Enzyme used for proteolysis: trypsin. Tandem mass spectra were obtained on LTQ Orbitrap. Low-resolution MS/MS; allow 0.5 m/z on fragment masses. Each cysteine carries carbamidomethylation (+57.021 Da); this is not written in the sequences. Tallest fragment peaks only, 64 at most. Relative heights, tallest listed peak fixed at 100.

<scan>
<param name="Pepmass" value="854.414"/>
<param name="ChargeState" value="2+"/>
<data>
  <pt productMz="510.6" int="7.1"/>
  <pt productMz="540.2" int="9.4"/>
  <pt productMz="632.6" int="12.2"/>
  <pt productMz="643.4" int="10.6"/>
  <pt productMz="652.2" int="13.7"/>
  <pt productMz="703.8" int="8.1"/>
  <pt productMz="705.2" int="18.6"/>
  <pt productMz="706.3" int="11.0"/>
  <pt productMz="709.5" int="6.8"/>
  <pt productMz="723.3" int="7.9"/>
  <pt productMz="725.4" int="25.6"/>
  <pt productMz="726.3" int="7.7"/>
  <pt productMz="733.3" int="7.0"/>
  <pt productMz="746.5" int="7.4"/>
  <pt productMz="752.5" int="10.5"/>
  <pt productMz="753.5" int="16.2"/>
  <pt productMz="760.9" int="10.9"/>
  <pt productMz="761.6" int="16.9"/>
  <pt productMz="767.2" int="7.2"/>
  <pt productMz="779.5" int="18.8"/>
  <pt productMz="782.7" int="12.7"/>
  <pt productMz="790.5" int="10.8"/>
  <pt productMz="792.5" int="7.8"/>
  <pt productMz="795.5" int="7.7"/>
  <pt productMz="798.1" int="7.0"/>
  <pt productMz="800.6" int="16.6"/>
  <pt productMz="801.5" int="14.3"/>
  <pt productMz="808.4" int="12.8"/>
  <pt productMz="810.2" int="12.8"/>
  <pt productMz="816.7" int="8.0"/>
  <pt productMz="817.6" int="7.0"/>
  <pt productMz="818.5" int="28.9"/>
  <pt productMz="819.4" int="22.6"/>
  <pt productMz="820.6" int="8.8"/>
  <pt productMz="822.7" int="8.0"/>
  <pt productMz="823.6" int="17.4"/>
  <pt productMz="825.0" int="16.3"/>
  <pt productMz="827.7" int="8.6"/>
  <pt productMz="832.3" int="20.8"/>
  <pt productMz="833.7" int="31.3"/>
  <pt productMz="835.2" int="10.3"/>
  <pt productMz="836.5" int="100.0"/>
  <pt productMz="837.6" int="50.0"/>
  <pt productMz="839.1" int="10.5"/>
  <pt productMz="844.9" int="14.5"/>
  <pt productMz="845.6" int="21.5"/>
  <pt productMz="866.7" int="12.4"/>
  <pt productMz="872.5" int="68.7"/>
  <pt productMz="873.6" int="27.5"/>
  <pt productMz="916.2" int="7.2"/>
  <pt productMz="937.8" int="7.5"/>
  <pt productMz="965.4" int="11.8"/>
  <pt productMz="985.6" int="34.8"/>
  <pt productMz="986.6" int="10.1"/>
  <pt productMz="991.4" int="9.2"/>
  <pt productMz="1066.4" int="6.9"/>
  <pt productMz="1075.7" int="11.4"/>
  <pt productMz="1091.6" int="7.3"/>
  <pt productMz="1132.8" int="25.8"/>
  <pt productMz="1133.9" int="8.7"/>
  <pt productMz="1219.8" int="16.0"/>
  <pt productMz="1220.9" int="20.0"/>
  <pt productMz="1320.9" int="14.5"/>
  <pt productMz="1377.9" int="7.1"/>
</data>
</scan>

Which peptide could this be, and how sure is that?
ADGSGTSFIFTNYLSK (99%)

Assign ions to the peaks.
b9 836.5, y7 872.5, b9 13C 837.6, y8 985.6, b9-H2O 818.5, y7 13C 873.6, y9 1132.8, y6 725.4, precursor-H2O²⁺ 845.6, y14²⁺ 761.6, y10 1219.8, y11 1320.9, b10-H2O 965.4, y8 13C 986.6, y9 13C 1133.9, b8 723.3, y6 13C 726.3, y12 1377.9, y4 510.6, b11-H2O 1066.4